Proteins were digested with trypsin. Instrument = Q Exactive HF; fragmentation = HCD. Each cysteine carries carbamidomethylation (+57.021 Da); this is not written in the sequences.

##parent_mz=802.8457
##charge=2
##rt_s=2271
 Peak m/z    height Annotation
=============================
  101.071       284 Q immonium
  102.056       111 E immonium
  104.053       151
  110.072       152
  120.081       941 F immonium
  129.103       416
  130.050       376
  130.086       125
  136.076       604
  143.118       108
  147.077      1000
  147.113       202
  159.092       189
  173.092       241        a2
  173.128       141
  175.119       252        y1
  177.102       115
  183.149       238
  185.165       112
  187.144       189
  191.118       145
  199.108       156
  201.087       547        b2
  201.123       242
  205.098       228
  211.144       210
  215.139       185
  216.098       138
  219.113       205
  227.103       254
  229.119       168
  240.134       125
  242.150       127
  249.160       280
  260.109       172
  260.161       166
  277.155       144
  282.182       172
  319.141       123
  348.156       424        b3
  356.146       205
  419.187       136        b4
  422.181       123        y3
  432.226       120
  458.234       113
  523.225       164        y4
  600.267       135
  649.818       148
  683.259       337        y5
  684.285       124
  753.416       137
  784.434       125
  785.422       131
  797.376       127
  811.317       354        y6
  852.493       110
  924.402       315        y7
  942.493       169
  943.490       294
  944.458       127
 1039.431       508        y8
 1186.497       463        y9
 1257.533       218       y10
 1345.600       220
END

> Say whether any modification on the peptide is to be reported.
No, none.

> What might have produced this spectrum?
AEFAFDLQCTSCR (confidence 0.99)

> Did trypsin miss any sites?
There are none.